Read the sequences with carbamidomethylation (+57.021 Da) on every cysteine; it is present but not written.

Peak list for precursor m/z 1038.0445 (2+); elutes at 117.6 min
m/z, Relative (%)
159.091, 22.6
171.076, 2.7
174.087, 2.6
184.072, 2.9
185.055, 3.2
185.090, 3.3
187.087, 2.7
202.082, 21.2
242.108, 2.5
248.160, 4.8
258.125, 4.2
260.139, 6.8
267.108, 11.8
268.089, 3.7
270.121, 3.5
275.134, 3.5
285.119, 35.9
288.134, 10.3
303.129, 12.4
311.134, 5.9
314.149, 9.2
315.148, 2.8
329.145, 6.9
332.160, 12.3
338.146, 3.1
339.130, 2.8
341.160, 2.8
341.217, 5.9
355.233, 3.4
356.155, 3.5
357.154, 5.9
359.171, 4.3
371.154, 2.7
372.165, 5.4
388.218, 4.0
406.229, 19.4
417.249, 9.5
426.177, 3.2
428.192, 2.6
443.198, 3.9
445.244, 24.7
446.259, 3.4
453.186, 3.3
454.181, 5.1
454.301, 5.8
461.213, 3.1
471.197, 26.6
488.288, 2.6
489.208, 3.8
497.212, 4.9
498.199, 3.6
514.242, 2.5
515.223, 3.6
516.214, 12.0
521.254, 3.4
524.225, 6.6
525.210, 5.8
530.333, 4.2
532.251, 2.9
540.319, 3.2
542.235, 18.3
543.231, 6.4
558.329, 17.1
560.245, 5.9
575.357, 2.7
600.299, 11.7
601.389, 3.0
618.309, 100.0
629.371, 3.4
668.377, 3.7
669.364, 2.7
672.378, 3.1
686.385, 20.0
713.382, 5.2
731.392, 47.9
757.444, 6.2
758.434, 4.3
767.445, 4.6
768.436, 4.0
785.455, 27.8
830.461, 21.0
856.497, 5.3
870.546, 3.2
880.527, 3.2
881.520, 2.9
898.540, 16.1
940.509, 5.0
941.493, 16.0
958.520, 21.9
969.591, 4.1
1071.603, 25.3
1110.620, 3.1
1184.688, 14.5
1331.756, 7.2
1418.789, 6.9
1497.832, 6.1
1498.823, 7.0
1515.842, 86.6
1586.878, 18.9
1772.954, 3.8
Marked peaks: 159.091 is immonium W, 174.087 is a2, 184.072 is b2-H2O, 185.055 is b2-NH3, 185.090 is PS internal, 202.082 is b2, 248.160 is y2, 258.125 is WA internal, 260.139 is TW-CO internal, 270.121 is TW-H2O internal, 275.134 is a3, 285.119 is b3-H2O, 288.134 is TW internal, 303.129 is b3, 314.149 is PSF-H2O internal, 332.160 is PSF internal, 341.160 is TWA-H2O internal, 341.217 is IQV internal, 355.233 is LIQ internal, 359.171 is TWA internal, 371.154 is PDGT internal, 388.218 is y4-H2O, 406.229 is y4, 445.244 is PSFL internal, 454.301 is LIQV internal, 461.213 is a4, 471.197 is b4-H2O, 489.208 is b4, 521.254 is y5, 532.251 is a5, 542.235 is b5-H2O, 558.329 is PSFLI internal, 560.245 is b5, 600.299 is y6-H2O, 618.309 is y6, 686.385 is PSFLIQ internal, 713.382 is y7-H2O, 731.392 is y7, 830.461 is y8, 940.509 is y9-H2O, 941.493 is y9-NH3, 958.520 is y9, 1071.603 is y10, 1184.688 is y11, 1331.756 is y12, 1418.789 is y13, 1497.832 is y14-H2O, 1498.823 is y14-NH3, 1515.842 is y14, 1586.878 is y15, 1772.954 is y16
Candidates:
* NSTWAPSFLIQVLPDGTTK (0.99)
Theoretical neutral mass: 2074.0735 Da
Intensity explained: 75%
Source protein: Levansucrase (ftf, P11701)
Order not shown by the fragments: N1-S2, G16-T17, T18-K19

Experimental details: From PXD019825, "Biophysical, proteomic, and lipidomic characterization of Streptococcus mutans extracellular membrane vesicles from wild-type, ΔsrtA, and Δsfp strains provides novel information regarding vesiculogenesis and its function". Taxon: Streptococcus mutans serotype C. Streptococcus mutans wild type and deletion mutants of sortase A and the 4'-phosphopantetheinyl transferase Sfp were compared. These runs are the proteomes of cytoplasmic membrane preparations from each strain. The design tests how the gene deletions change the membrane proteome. Sample details: material: cytoplasmic membrane; medium: Terleckyj defined medium; genotype: sfp deletion. The digesting enzyme was trypsin. Data acquired on Q Exactive HF.